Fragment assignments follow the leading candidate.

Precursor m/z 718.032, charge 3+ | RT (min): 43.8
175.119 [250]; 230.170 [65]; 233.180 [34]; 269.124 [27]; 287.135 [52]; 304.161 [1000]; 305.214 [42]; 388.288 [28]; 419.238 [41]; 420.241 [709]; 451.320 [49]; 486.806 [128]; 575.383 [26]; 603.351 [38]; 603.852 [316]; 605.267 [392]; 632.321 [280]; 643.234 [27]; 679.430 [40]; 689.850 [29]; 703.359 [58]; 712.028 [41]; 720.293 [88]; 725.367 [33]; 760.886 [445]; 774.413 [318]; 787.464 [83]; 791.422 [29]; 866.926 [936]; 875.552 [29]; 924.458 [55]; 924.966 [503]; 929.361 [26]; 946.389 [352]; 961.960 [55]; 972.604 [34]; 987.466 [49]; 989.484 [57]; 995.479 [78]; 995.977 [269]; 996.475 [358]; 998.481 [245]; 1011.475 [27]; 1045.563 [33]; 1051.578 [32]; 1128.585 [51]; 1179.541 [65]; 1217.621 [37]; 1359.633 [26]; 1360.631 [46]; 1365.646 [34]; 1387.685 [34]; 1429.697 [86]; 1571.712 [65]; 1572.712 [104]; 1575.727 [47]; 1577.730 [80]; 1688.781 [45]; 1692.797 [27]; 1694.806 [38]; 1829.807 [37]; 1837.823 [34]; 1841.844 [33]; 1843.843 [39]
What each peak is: 175.119 y1, 287.135 y2-NH3, 304.161 y2, 305.214 tag ion, 420.241 b1, 575.383 int AAK(+304.21), 603.852 b6++, 605.267 y4, 632.321 b3, 643.234 int PEDWD, 689.850 y8++, 703.359 b4, 712.028 parent-H2O+++, 720.293 y5, 725.367 y9++, 760.886 y10++, 774.413 b9++, 787.464 int PDAAK(+304.21), 866.926 y12++, 924.966 b11++, 929.361 y7-NH3, 946.389 y7, 989.484 b12++
Proposed sequence: (+304.21)-DPDAAK(+304.21)PEDWDER
How sure: 99%
Mods: a TMTpro tag on the N-terminus and a TMTpro tag on K6
Calculated mass: 2151.0730 Da
Backbone bonds with an ion: 9 of 12
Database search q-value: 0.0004
Protein: Calreticulin (Calr, P14211)
Stretches of unproven order: P2-D3, P7-E8, W10-D11

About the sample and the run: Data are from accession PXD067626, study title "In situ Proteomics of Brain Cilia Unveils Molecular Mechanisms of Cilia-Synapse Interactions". The sample derives from Mus musculus. Recorded for this sample: extract: streptavidin-enriched biotinylated proteins; fraction: fraction 2. Protease: trypsin. Precursor fragmentation: HCD.